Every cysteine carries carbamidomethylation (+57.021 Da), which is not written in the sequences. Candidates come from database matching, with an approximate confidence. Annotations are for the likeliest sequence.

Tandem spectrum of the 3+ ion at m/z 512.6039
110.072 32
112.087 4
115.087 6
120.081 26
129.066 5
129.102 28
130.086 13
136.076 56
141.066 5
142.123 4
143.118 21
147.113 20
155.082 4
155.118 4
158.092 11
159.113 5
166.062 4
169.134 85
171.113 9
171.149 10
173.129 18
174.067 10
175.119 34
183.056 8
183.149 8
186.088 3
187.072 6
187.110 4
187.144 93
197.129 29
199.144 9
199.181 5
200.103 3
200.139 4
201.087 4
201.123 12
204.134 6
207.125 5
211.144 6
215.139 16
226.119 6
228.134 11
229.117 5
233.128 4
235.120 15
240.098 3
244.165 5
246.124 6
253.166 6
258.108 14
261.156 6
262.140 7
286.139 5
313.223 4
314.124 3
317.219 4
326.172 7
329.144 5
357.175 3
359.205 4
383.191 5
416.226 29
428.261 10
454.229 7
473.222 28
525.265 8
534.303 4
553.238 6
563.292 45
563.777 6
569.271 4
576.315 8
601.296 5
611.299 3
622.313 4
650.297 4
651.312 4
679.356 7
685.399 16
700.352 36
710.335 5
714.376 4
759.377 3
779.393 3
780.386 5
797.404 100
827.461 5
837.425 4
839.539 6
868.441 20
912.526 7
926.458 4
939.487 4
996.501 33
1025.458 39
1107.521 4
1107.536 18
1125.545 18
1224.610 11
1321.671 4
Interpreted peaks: 175.119 (y1), 359.205 (y3), 416.226 (y4), 563.292 (y5), 700.352 (y6), 797.404 (y7), 868.441 (y8), 939.487 (y9), 996.501 (y10), 1125.545 (y11), 1224.610 (y12), 1321.671 (y13), 215.139 (b2), 158.092 (y1-NH3), 200.103 (y4-NH3^2), 779.393 (y7-H2O), 780.386 (y7-NH3), 1107.536 (y11-H2O), 197.129 (b2-H2O), 187.144 (a2), 129.066 (internal GA), 155.082 (internal GP), 183.149 (internal LP-CO), 187.072 (internal EG), 201.123 (internal VE-CO), 207.125 (internal PH-CO), 211.144 (internal LP), 229.117 (internal VE), 235.120 (internal PH), 240.098 (internal EGA-H2O), 258.108 (internal EGA), 286.139 (internal VEG), 326.172 (internal PVE), 329.144 (internal EGAA), 357.175 (internal VEGA), 383.191 (internal PVEG), 454.229 (internal PVEGA), 525.265 (internal PVEGAA), 110.072 (Imm-H), 112.087 (Imm-R-NH3), 120.081 (Imm-F)
Possible sequences: {"TLPVEGAAPHFGPSR": "99%"}
Modifications: none
Elemental formula: C69H106N20O20
Precursor mass error: +0.4 ppm
Share of listed intensity explained: 54%
Peptide ends: one end was not made by the enzyme

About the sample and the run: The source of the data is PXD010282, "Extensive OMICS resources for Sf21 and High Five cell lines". Species listed for the study: Spodoptera frugiperda and Trichoplusia ni. Experimental condition: strain: Sf21; material: cells; extract: tryptic peptides, high pH reversed-phase prefractionated; method: MaxQuant Andromeda peak list, HCD FTMS. Proteins were digested with trypsin. These are deconvoluted peaks, so an ion of higher charge, the precursor included, can appear at its 1+ m/z.